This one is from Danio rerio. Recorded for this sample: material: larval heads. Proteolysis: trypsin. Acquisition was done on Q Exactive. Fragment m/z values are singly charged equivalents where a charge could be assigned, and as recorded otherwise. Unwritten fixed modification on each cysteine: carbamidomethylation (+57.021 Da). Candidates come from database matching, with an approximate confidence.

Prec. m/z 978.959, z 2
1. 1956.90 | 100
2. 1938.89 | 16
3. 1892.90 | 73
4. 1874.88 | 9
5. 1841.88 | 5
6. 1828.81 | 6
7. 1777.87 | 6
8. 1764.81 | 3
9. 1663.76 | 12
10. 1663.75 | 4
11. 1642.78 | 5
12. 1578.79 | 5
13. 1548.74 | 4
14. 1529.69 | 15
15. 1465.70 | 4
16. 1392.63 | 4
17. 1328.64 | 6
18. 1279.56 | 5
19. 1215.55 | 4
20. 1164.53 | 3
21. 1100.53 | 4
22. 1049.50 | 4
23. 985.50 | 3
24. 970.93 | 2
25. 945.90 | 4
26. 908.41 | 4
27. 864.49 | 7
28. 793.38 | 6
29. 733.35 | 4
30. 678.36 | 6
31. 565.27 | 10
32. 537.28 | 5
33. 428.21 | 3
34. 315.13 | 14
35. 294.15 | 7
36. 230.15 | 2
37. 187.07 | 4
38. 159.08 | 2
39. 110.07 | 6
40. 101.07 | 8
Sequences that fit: {"DAQLHLDDAVRGQEDM(+15.99)K": "99%"}
Share of listed intensity explained: 68%
Cleavages seen: 10 of 16
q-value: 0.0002
Ion assignments: 101.07: imm. Q, 110.07: imm. H, 159.08: a2, 187.07: b2, 230.15: y2-64, 294.15: y2, 315.13: b3, 428.21: b4, 537.28: a5, 565.27: b5, 678.36: b6, 793.38: b7, 908.41: b8, 985.50: y9-64, 1049.50: y9, 1100.53: y10-64, 1164.53: y10, 1215.55: y11-64, 1279.56: y11, 1328.64: y12-64, 1392.63: y12, 1465.70: y13-64, 1529.69: y13, 1548.74: b14, 1578.79: y14-64, 1642.78: y14, 1663.76: b15, 1777.87: y16-64, 1841.88: y16, 1956.90: parent